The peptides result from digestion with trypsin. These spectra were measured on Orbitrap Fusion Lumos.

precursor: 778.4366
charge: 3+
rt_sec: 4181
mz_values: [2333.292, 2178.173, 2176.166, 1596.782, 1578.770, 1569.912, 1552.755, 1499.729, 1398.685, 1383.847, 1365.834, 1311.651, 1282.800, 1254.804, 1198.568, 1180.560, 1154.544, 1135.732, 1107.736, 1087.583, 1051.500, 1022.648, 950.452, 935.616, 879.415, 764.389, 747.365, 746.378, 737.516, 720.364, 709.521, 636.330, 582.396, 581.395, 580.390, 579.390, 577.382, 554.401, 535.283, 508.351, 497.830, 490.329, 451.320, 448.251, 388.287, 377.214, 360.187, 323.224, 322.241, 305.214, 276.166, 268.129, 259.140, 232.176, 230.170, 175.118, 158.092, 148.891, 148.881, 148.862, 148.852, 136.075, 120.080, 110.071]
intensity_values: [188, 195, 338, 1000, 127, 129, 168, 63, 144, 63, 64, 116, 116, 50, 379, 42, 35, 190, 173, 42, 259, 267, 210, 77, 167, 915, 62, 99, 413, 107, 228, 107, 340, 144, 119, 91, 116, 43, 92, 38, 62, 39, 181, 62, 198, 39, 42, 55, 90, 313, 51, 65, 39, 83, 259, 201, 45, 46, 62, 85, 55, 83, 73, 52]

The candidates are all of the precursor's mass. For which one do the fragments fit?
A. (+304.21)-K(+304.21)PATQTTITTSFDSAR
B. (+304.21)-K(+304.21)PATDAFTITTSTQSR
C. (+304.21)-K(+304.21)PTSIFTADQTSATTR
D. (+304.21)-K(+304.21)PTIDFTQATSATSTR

C

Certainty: 0.99
Fragment matches:
175.12 y(1)
276.17 y(2)
377.21 y(3)
448.25 y(4)
535.28 y(5)
636.33 y(6)
764.39 y(7)
879.42 y(8)
950.45 y(9)
1051.50 y(10)
1198.57 y(11)
1311.65 y(12)
1398.69 y(13)
1499.73 y(14)
1596.78 y(15)
737.52 b(1)
935.62 b(3)
1022.65 b(4)
1135.73 b(5)
1282.80 b(6)
1383.85 b(7)
1569.91 b(9)
158.09 y(1)-NH3
259.14 y(2)-NH3
360.19 y(3)-NH3
746.38 y(7)-H2O
747.37 y(7)-NH3
1180.56 y(11)-H2O
1578.77 y(15)-H2O
1365.83 b(7)-H2O
709.52 a(1)
1107.74 a(5)
1254.80 a(6)
2333.29 p
120.08 Imm-F
305.21 whole tag